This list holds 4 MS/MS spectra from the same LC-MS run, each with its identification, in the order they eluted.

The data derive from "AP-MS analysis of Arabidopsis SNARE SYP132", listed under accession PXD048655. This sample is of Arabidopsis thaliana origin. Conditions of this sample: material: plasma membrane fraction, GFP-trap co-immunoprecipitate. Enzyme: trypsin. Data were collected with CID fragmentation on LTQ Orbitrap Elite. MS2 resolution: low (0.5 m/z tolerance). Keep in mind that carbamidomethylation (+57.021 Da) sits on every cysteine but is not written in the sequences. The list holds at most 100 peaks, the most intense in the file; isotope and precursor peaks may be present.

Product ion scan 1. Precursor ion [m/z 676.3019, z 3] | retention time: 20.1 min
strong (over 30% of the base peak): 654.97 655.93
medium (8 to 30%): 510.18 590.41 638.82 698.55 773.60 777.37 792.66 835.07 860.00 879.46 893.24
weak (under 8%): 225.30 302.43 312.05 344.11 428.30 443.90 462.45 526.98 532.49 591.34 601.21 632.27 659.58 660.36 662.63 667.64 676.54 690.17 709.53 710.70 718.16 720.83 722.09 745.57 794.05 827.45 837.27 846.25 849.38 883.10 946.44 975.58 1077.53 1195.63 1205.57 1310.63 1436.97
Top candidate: IMNDKDEESKM[+15.9949]VM[+15.9949]PGDR
Est. probability: 0.99
Close rivals: none
Error: +1.6 ppm
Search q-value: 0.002
Annotated peaks:
526.98,y9++
638.82,y16+++
660.36,b11-H2O++
690.17,y6
777.37,y13++
792.66,b13++
835.07,y14++
837.27,y7
883.10,y15-H2O++
975.58,b8
1310.63,y11

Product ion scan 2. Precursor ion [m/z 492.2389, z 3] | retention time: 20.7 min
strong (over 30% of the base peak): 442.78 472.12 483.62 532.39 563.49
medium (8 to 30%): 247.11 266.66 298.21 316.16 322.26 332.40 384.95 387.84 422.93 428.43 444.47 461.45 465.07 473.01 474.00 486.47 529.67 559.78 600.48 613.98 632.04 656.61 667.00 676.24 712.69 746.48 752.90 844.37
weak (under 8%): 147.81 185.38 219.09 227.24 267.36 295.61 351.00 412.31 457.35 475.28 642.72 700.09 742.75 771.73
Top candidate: AAKEEAEDVAEANK
Est. probability: 0.99
Close rivals: none
Error: +0.1 ppm
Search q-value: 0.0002
Annotated peaks:
332.40,y3
422.93,b8++
461.45,y4
465.07,y9-H2O++
472.12,b9++
486.47,prec-H2O+++
532.39,y5
563.49,b11-H2O++
600.48,b6
667.00,y12++
746.48,y7
844.37,b8

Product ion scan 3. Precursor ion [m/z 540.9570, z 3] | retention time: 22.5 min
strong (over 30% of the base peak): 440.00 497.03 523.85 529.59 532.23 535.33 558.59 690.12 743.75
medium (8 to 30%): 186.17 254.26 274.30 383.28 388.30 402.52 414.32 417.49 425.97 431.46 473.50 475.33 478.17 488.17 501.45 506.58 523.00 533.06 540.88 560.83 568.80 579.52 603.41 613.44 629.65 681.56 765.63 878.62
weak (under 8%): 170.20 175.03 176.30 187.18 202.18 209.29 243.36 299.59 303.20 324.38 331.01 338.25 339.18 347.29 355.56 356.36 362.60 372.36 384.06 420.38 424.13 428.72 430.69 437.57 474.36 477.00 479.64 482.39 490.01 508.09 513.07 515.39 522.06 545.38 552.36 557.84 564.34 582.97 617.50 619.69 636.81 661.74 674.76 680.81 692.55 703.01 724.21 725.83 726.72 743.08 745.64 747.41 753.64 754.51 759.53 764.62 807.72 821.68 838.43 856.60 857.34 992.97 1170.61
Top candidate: NKHAQGEINAGINVR
Est. probability: 0.99
Close rivals: none
Error: -0.0 ppm
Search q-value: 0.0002
Annotated peaks:
243.36,b2
274.30,y2
383.28,b7++
388.30,y3
440.00,b8++
488.17,b9-H2O++
497.03,b9++
501.45,y4
522.06,y10++
532.23,b10++
535.33,prec-H2O+++
558.59,y5
560.83,b11++
579.52,b5
617.50,b12++
629.65,y6
674.76,b13++
690.12,y13++
724.21,b14++
743.75,y7
765.63,b7
856.60,y8
878.62,b8

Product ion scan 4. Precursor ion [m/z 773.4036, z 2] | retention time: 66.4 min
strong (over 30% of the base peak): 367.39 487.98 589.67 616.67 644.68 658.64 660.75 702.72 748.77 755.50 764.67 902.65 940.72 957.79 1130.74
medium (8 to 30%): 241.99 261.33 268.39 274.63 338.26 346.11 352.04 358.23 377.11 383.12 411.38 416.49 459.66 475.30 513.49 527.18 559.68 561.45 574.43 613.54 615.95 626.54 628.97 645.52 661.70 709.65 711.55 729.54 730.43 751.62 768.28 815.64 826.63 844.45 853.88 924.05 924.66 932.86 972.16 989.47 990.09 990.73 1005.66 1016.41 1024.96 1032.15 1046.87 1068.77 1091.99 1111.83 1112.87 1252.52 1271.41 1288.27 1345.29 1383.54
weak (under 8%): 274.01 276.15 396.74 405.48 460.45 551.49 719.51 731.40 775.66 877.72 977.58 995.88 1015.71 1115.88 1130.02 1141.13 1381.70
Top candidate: GSDGVDLSLLEALEK
Est. probability: 0.99
Close rivals: none
Error: -0.5 ppm
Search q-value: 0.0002
Annotated peaks:
416.49,b5
513.49,b6-H2O
589.67,y5
626.54,b7-H2O
702.72,y6
764.67,prec-H2O++
815.64,y7
826.63,b9-H2O
902.65,y8
957.79,b10
1015.71,y9
1068.77,b11-H2O
1112.87,y10-H2O
1130.74,y10